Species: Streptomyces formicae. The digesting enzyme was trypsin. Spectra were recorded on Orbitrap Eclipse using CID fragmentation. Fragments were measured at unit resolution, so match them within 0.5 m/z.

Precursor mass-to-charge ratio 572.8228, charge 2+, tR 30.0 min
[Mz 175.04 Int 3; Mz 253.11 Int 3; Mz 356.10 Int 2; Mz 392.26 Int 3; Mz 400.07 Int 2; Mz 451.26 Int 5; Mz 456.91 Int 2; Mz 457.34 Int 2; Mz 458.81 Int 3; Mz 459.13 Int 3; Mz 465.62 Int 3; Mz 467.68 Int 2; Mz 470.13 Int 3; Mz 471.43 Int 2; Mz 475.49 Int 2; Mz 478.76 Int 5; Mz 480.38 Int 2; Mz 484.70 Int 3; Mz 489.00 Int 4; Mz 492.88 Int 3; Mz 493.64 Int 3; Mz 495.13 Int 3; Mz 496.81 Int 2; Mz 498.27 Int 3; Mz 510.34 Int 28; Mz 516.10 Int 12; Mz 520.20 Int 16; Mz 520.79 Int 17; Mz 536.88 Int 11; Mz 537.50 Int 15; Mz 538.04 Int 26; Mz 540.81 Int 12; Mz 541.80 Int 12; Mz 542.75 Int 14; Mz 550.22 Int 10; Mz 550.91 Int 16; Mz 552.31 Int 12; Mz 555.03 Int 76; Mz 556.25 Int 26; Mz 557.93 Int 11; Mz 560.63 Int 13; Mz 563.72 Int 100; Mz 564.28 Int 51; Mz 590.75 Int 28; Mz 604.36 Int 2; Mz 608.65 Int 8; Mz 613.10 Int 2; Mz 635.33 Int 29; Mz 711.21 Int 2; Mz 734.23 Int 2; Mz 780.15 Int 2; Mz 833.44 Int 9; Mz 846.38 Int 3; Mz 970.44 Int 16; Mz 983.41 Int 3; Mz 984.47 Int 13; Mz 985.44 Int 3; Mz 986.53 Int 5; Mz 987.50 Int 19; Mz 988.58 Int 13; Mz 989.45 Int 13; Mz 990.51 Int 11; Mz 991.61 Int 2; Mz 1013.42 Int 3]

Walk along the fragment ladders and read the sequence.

From precursor m/z 572.8228 and charge 2+, the neutral mass comes to 1143.631 Da.

From the N-terminus, the b series, with one proton (1.007) as its origin:
b1 392.26: +391.25 = S with the terminal +304.21
b2 520.20: +127.94 = Q
b3 635.33: +115.13 = D
b4 734.23: +98.90 = V
b5 833.44: +99.21 = V
b6 970.44: +137.00 = H
From the end of the b ladder to the whole peptide (MH+, less water): 156.19 = R

The peptide in the match is [+304.2071]-SQDVVHR, at 1143.632 Da by calculation.

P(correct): 0.95
Interpreted peaks:
175.04,y1
392.26,b1
510.34,y4
520.20,b2
563.72,p-H2O++
635.33,b3
734.23,b4
833.44,b5
970.44,b6